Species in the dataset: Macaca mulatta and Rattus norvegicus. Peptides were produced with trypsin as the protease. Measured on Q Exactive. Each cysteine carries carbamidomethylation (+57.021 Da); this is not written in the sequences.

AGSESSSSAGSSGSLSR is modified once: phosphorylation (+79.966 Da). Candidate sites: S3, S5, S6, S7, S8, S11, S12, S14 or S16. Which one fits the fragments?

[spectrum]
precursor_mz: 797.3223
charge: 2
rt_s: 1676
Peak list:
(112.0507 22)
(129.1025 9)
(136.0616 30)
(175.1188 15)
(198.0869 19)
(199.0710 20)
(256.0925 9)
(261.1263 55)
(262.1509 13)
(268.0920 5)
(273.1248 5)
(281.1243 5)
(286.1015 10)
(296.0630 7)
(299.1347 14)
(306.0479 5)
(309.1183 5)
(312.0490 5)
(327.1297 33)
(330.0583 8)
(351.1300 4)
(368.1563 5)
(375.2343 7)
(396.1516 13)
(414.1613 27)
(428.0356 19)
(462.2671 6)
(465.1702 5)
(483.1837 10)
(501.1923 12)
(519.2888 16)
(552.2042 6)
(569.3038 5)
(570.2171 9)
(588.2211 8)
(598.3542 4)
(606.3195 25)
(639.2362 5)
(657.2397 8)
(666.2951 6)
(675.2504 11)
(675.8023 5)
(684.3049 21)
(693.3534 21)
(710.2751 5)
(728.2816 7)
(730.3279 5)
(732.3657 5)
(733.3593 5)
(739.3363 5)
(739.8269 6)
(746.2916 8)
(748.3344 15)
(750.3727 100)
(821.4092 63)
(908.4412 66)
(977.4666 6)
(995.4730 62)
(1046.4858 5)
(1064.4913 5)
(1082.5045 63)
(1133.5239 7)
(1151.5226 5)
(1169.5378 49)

Site assignment: S3 (AGS[Phospho]ESSSSAGSSGSLSR). Compatible with b3 at 296.0630 and y13 at 1169.5378: S3. Not compatible: S5. The fragment evidence, b3 at 296.0630, y12 at 1082.5045 and y13 at 1169.5378, agrees with S3 but not with S6. Placement on S3 fits y11 at 995.4730, y12 at 1082.5045 and y13 at 1169.5378; placement on S7 does not.

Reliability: 99%
Annotation: {"175.1188": "y1 +R", "262.1509": "y2 +S", "375.2343": "y3 +L", "462.2671": "y4 +S", "519.2888": "y5 +G", "606.3195": "y6 +S", "693.3534": "y7 +S", "750.3727": "y8 +G", "821.4092": "y9 +A", "908.4412": "y10 +S", "995.4730": "y11 +S", "1082.5045": "y12 +S", "1169.5378": "y13 +S", "296.0630": "b3 +AGS[Phospho]", "732.3657": "y8-18", "977.4666": "y11-18", "1064.4913": "y12-18", "1151.5226": "y13-18", "684.3049": "y15-98^2+", "198.0869": "b3-98", "327.1297": "b4-98", "414.1613": "b5-98", "501.1923": "b6-98", "588.2211": "b7-98", "675.2504": "b8-98", "746.2916": "b9-98", "748.3344": "precursor-98^2+"}